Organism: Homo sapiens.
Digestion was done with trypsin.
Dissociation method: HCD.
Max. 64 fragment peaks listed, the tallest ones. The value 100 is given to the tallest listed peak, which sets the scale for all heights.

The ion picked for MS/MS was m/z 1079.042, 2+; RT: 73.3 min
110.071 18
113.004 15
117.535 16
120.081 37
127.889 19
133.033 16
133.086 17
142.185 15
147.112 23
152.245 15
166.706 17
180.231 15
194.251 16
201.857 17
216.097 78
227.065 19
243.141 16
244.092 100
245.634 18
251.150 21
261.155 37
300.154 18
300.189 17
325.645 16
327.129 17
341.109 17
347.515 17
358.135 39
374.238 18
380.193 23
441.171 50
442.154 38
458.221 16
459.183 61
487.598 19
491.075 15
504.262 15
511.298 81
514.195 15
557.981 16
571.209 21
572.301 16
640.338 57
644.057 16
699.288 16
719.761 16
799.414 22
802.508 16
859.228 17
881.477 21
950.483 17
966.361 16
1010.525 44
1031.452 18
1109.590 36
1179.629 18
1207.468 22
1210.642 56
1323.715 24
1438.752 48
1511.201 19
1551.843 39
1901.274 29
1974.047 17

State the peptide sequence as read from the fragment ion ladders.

Precursor record: m/z 1079.042 | charge 2+ | neutral mass 2156.069 Da.

Here is the y series, read from the C-terminus and starting from water plus a proton (19.018):
y1 147.112: +128.094 = K
y2 261.155: +114.043 = N
y3 374.238: +113.083 = L/I
y4 511.298: +137.060 = H
y5 640.338: +129.040 = E
y7 881.477: +241.139 = possibly L/I + Q (order not shown)
y8 1010.525: +129.048 = a gap consistent with E
y9 1109.590: +99.065 = V
y10 1210.642: +101.052 = T
y11 1323.715: +113.073 = L/I
y12 1438.752: +115.037 = D
y13 1551.843: +113.091 = L/I
Gap from the last y ion to MH+: 605.23 = a gap of unknown composition

b ions in order from the N-terminus, measured from a proton (1.007):
b2 244.092: +243.085 = possibly D + Q, or E + N, or G + W (order not shown)
b3 358.135: +114.043 = N
b4 459.183: +101.048 = T

b 459.183 plus y 1551.843 differs from the neutral mass plus two protons by 147.06 = F

Partial sequence: {243.085}NTFLDLTV{129.048}{241.139}EHLNK. I and L are not distinguished.

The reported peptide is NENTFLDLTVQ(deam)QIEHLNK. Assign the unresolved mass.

The gap of 243.085 is NE, calculated 243.086.
The gap of 129.048 is Q(deam), calculated 129.043.
The gap of 241.139 is QI, calculated 241.143.
Whole peptide: calculated 2156.075 Da, measured 2156.069.

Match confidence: fairly confident
Peak assignments:
H immonium: 110.071
F immonium: 120.081
y1: 147.112
a2: 216.097
b2-NH3: 227.065
b2: 244.092
int. HL: 251.150
y2: 261.155
b3-NH3: 341.109
b3: 358.135
y3: 374.238
int. IEH: 380.193
b4-H2O: 441.171
b4-NH3: 442.154
int. TVQ(deam)Q: 458.221
b4: 459.183
y4: 511.298
y5: 640.338
y7: 881.477
y8: 1010.525
b9-NH3: 1031.452
y9: 1109.590
y10: 1210.642
y11: 1323.715
y12: 1438.752
y13: 1551.843